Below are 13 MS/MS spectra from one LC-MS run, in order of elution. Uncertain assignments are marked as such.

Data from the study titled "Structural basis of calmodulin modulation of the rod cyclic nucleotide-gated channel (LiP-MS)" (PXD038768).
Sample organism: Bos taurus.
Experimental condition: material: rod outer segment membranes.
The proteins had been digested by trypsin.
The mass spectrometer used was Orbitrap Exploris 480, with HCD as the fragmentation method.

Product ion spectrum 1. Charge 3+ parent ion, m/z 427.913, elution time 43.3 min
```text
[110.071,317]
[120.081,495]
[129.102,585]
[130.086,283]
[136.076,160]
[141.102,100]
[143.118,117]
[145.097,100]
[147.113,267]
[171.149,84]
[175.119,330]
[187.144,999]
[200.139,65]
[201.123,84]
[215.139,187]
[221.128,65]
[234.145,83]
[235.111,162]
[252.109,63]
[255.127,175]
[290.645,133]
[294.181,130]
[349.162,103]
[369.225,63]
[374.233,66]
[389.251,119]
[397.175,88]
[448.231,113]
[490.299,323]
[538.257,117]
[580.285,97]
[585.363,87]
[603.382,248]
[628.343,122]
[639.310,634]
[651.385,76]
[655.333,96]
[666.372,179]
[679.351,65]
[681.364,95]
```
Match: KAH[Carbamidomethyl]DAVLTLTR
Confidence in the match: likely
Could also be: KAHD[Carbamidomethyl]AVLTLTR (long shot)
Localization is not certain.
Annotation (first sequence): imm(H) at 110.07, y1 at 175.12, b2 at 200.14, b4++ at 255.13, b5++ at 290.65, y3 at 389.25, y4 at 490.30, b5 at 580.29, y5 at 603.38, b6 at 679.35

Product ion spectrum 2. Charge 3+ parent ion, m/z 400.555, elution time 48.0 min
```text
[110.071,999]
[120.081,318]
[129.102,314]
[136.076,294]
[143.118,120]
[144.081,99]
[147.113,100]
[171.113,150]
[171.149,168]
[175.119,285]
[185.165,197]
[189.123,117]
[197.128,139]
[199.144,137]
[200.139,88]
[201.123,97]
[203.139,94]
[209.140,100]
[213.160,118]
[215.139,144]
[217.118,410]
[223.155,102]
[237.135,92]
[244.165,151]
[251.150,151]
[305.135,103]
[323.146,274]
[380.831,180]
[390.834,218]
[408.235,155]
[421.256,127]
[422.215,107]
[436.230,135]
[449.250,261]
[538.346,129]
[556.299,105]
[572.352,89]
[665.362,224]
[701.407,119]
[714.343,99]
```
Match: LGQHVPTLHPT
Confidence in the match: toss-up
Annotation: imm(H) at 110.07, a2 at 143.12, b2 at 171.11, y2 at 217.12, internal GQH at 323.15, a4 at 408.24, internal GQHV at 422.22, b4 at 436.23, y4-H2O at 449.25, y6 at 665.36

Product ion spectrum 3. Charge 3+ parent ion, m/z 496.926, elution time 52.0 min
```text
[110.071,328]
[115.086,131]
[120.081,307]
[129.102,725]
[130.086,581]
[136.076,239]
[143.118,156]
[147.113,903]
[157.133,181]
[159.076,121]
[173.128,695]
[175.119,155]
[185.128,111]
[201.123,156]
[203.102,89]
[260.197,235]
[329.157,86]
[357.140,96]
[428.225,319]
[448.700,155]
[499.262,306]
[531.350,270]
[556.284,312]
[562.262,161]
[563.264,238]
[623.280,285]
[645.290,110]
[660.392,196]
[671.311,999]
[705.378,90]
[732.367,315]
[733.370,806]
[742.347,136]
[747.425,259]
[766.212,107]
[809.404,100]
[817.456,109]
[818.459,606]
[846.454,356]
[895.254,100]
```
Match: [Carbamidomethyl]-RDVAGDASESALLK
Confidence in the match: likely
Could also be: RD[Carbamidomethyl]VAGDASESALLK (long shot)
Localization is not certain.
Annotation (first sequence): y1-H2O at 129.10, y1-NH3 at 130.09, y1 at 147.11, internal AL-CO at 157.13, internal AS at 159.08, internal AL at 185.13, y2 at 260.20, b2 at 329.16, b3 at 428.23, b4 at 499.26, y5 at 531.35, b5 at 556.28, y6 at 660.39, b6 at 671.31, b7 at 742.35, y7 at 747.43, y8 at 818.46

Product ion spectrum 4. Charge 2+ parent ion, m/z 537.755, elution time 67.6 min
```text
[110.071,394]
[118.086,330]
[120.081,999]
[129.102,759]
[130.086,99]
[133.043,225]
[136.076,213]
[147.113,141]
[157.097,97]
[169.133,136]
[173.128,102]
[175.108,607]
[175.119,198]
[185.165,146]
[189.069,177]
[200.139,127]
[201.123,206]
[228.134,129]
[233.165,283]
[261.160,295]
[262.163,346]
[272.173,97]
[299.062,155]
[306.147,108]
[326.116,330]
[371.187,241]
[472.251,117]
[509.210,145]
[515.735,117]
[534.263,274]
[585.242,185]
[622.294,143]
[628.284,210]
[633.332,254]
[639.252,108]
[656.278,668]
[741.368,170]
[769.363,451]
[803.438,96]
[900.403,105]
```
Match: FGENHAIMGV
Confidence in the match: near certain
Annotation: imm(H) at 110.07, y1 at 118.09, imm(F) at 120.08, y2-H2O at 157.10, y2 at 175.11, internal MG at 189.07, y3 at 306.15, y7++ at 371.19, b5 at 585.24, a6 at 628.28, b6-NH3 at 639.25, b6 at 656.28, y7 at 741.37, b7 at 769.36, b8 at 900.40

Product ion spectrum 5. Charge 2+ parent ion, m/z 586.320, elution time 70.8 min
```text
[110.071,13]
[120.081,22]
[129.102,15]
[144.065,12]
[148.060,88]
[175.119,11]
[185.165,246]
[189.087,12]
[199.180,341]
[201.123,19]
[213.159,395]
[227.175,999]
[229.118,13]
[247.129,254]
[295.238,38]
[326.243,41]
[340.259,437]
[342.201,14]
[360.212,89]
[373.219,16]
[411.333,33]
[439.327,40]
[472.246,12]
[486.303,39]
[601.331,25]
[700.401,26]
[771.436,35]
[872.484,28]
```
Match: ADLTAVDIPTR
Confidence in the match: very likely
Annotation: y1 at 175.12, y3 at 373.22, y4 at 486.30, y5 at 601.33, y6 at 700.40, y7 at 771.44, y8 at 872.48

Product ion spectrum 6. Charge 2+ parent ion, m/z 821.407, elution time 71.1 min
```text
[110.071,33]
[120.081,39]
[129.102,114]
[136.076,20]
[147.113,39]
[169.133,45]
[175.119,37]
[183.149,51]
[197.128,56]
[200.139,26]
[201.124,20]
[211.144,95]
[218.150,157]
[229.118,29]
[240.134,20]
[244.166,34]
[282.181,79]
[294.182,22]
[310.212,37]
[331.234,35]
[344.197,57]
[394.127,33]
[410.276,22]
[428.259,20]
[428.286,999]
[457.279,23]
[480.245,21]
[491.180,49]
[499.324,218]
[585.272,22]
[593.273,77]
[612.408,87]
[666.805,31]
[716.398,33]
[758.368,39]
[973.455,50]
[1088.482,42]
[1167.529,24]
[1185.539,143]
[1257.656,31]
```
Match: IPVFPN[Deamidated]GSAPSSGDAPK
Confidence in the match: near certain
Annotation: imm(F) at 120.08, y1-H2O at 129.10, y1 at 147.11, a2 at 183.15, b2 at 211.14, y2 at 244.17, b3 at 310.21, internal PVF at 344.20, b4 at 457.28, y13++ at 593.27, y14++ at 666.81, y8 at 758.37, y11 at 973.46, y12 at 1088.48, y13-H2O at 1167.53, y13 at 1185.54

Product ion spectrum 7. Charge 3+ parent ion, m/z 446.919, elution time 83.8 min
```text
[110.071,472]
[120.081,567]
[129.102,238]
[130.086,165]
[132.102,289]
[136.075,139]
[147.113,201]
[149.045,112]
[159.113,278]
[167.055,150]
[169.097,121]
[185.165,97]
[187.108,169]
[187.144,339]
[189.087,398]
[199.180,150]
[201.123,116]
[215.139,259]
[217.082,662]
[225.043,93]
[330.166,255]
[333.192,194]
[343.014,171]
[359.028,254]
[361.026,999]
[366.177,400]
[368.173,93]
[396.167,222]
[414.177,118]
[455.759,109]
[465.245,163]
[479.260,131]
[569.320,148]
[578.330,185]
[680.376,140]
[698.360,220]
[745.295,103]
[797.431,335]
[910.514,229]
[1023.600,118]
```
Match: VSELLVEHVWK
Confidence in the match: near certain
Annotation: imm(H) at 110.07, y1-H2O at 129.10, y1-NH3 at 130.09, y1 at 147.11, a2 at 159.11, b2-H2O at 169.10, b2 at 187.11, internal SEL at 330.17, y2 at 333.19, internal VEH at 366.18, y7++ at 455.76, internal VEHV at 465.25, internal LVEH at 479.26, y4 at 569.32, y5 at 698.36, y6 at 797.43, y7 at 910.51, y8 at 1023.60

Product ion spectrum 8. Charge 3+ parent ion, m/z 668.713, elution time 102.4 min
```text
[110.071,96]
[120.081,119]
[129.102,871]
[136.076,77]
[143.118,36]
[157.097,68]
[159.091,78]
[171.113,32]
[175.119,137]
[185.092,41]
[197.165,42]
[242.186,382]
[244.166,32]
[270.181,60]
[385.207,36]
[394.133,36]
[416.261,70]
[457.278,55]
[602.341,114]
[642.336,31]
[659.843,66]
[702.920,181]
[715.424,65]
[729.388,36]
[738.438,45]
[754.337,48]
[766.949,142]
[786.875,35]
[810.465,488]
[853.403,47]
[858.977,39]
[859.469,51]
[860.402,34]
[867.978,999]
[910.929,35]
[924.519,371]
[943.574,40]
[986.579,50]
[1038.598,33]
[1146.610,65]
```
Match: [Carbamidomethyl]-VLDSGAPIRIPVGPETLGR
Confidence in the match: likely
Annotation: a1 at 129.10, internal LG-CO at 143.12, b1 at 157.10, internal LG at 171.11, y1 at 175.12, a2 at 242.19, b2 at 270.18, b3 at 385.21, y13++ at 702.92, y7 at 729.39, y14++ at 738.44, y15++ at 766.95, y16++ at 810.47, y17-H2O++ at 858.98, y17-NH3++ at 859.47, y17++ at 867.98, y18++ at 924.52, y10 at 1038.60

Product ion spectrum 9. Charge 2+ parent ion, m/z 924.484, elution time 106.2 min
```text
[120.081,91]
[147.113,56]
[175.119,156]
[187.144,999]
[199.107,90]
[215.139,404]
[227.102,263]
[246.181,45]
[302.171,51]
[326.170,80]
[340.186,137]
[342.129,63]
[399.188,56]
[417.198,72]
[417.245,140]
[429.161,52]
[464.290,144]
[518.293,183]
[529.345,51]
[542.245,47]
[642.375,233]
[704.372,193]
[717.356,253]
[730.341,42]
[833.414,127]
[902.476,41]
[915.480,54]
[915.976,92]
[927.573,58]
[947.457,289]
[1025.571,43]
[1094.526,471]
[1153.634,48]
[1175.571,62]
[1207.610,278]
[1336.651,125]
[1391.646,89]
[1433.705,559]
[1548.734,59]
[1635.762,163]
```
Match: STFNDLQDLREQILR
Confidence in the match: very likely
Annotation: imm(F) at 120.08, y1 at 175.12, y7++ at 464.29, y4 at 529.35, y10++ at 642.38, prec-H2O++ at 915.48, prec-NH3++ at 915.98, y7 at 927.57, y8-NH3 at 1025.57, y9-NH3 at 1153.63

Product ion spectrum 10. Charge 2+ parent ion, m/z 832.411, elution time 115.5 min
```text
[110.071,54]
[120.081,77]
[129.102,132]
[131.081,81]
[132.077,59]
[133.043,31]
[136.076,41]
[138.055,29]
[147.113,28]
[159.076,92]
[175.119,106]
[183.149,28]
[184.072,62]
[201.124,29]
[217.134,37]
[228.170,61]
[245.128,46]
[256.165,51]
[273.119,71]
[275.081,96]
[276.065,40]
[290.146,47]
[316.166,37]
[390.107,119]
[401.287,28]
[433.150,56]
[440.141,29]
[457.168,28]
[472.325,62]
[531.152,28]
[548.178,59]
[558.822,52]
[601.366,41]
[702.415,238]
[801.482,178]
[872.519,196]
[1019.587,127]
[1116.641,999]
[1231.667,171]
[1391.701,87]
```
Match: SANC[Carbamidomethyl]DPFAVTEALIR
Confidence in the match: near certain
Annotation: imm(F) at 120.08, a2 at 131.08, imm(C(cam)) at 133.04, b2 at 159.08, y1 at 175.12, internal VT at 201.12, internal PF-CO at 217.13, internal PF at 245.13, b3 at 273.12, internal NC[Carbamidomethyl] at 275.08, internal C[Carbamidomethyl]D at 276.07, internal PFA at 316.17, internal NC[Carbamidomethyl]D at 390.11, y3 at 401.29, b4 at 433.15, y4 at 472.33, b5-NH3 at 531.15, b5 at 548.18, y10++ at 558.82, y5 at 601.37, y6 at 702.42, y7 at 801.48, y8 at 872.52, y9 at 1019.59, y10 at 1116.64, y11 at 1231.67, y12 at 1391.70

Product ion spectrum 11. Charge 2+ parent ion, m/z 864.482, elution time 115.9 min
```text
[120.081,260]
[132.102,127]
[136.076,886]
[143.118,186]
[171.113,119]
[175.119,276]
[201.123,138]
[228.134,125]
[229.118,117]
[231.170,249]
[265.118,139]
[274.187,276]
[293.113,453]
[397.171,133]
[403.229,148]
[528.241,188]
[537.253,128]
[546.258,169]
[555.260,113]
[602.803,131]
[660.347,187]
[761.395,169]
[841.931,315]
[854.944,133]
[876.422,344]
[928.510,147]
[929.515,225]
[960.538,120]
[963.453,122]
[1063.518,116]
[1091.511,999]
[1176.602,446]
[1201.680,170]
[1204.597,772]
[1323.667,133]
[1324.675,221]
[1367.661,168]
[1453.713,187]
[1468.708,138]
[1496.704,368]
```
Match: QLDGLLQTDLSGLVQK
Confidence in the match: toss-up
Could also be: IGKTRNSSQAPLSNVR (long shot)
More than one peptide fits the precursor and some of the fragments.
Annotation (first sequence): b4-NH3 at 397.17, y9 at 960.54, y11 at 1201.68

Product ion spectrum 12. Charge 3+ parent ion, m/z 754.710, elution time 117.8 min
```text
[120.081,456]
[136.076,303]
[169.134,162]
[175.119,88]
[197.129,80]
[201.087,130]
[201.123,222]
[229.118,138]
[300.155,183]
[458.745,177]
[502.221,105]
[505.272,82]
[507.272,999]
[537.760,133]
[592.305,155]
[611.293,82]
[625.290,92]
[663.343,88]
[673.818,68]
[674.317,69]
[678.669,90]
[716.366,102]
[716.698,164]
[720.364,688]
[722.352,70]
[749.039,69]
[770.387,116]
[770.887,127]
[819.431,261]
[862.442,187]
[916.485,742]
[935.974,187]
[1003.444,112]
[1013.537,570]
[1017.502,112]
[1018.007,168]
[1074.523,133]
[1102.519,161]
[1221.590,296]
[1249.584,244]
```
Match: none found

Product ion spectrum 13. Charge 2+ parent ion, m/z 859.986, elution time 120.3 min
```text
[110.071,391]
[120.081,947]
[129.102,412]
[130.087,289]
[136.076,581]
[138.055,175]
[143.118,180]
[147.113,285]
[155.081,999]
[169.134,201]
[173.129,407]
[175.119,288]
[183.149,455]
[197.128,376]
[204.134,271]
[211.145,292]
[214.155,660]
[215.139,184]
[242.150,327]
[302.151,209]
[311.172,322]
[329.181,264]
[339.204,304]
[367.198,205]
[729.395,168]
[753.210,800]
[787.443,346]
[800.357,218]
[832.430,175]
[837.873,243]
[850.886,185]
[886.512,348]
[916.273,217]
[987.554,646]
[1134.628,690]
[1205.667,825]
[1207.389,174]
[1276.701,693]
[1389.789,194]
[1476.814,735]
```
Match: QISIAAFTVQAAAGTLR selected as M+1
Confidence in the match: near certain
Annotation: imm(F) at 120.08, y1 at 175.12, internal TL-H2O at 197.13, a2 at 214.16, internal TL at 215.14, b2 at 242.15, b3-H2O at 311.17, b3 at 329.18, y8 at 787.44, y9 at 886.51, y10 at 987.55, y11 at 1134.63, y12 at 1205.67, y13 at 1276.70, y14 at 1389.79, y15 at 1476.81